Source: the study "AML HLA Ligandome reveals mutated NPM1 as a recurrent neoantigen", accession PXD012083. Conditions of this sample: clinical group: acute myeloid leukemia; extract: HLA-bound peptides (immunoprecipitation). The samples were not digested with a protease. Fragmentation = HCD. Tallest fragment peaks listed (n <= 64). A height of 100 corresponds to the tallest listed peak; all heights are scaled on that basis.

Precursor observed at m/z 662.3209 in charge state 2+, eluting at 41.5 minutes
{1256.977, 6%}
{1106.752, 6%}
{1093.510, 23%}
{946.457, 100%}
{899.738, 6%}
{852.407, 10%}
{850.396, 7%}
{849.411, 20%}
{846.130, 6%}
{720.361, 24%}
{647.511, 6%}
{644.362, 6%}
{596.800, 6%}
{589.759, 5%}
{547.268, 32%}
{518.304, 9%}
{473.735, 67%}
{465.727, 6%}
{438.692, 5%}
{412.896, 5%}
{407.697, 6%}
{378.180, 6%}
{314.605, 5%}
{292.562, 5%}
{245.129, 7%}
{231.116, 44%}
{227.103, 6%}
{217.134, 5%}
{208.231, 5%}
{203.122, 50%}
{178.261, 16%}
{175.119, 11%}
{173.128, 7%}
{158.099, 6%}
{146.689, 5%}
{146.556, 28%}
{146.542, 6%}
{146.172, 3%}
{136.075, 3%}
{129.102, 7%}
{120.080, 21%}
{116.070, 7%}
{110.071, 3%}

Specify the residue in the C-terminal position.
Arginine, i.e. R.

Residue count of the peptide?
The peptide has 11 residues.

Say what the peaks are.
  175.119 y(1)
  518.304 y(4)
  720.361 y(6)
  849.411 y(7)
  946.457 y(8)
  473.735 y(8)^2
  1093.510 y(9)
  547.268 y(9)^2
  596.800 y(10)^2
  231.116 b(2)
  378.180 b(3)
  203.122 a(2)
  217.134 int(FP-28)
  227.103 int(PE)
  245.129 int(FP)
  120.080 immonium F

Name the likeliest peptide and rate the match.
MVFPESDSQKR
Confidence: confident, 99%

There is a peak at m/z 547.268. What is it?
The peak at m/z 547.268 is y(9)^2: the last 9 residues (FPESDSQKR), charge 2+.

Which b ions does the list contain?
b2 and b3.